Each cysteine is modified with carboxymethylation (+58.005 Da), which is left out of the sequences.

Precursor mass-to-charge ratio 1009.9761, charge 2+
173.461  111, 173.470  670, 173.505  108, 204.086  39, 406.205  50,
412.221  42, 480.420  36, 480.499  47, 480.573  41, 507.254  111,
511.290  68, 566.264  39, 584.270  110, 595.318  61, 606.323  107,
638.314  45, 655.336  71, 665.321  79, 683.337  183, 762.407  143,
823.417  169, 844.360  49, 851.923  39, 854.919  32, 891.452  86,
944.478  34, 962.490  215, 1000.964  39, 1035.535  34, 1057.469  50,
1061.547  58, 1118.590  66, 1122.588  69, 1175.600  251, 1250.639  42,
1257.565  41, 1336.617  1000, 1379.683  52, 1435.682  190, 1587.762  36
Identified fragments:
  406.205 y4
  507.254 y5
  566.264 b7-H2O
  584.270 b7
  606.323 y6
  665.321 b8-H2O
  683.337 b8
  762.407 y8
  823.417 y17++
  844.360 b9
  851.923 y18++
  891.452 y9
  944.478 y10-H2O
  962.490 y10
  1000.964 p-H2O++
  1057.469 b12
  1061.547 y11
  1118.590 y12
  1175.600 y13
  1257.565 b14
  1336.617 y14
  1435.682 y15
Candidates, best first:
#1 GDSGGPLVCGGVAEGVVTSGSR, 0.99
Mods: only the fixed ones
Elemental formula: C81H135N25O33S
Monoisotopic mass: 2017.9375 Da
Backbone bonds with an ion: 13 of 21
Protein's organism: Sus scrofa

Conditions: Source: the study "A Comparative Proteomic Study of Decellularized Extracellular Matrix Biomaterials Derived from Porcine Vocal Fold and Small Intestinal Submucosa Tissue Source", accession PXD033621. This one is from Sus scrofa. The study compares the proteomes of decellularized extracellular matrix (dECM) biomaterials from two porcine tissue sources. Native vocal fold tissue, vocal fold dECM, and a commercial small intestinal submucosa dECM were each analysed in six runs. Sample details: material: vocal fold; treatment: decellularized. Proteins were subjected to digestion with trypsin. Tandem mass spectra were obtained on Orbitrap Fusion.